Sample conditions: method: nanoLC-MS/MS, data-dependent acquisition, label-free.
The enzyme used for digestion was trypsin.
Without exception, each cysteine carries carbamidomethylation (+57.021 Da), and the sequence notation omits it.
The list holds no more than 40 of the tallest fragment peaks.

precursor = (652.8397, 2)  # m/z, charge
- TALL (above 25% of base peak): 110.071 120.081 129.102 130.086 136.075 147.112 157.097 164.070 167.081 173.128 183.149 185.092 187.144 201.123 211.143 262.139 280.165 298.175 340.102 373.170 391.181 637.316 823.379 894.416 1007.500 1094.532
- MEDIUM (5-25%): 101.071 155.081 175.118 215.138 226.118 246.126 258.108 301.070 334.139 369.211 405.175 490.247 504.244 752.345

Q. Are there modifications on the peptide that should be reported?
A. No, none to report.

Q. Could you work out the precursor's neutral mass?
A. A neutral mass of 1303.665 Da follows from (m/z − 1.00728) × 2.

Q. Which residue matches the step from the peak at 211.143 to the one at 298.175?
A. Difference 87.032, in line with serine (S) (residue mass 87.032).

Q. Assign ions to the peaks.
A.
147.112	y1 +K
262.139	y2 +D
391.181	y3 +E
490.247	y4 +V
637.316	y5 +F
752.345	y6 +D
823.379	y7 +A
894.416	y8 +A
1007.500	y9 +I
1094.532	y10 +S
211.143	b2 +LP
298.175	b3 +S
129.102	y1-H2O
130.086	y1-NH3
373.170	y3-H2O
280.165	b3-H2O
183.149	a2
157.097	int PS-CO
167.081	int PS-H2O
173.128	int SI-CO
185.092	int PS
201.123	int SI
258.108	int AAD
334.139	int ADF
369.211	int PSIA
405.175	int AADF
120.081	imm. F

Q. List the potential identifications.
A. LPSIAADFVEDK, almost certain

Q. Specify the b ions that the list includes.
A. b2 and b3.

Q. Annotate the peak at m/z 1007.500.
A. The peak at m/z 1007.500 is y9: the last 9 residues (IAADFVEDK), charge 1+.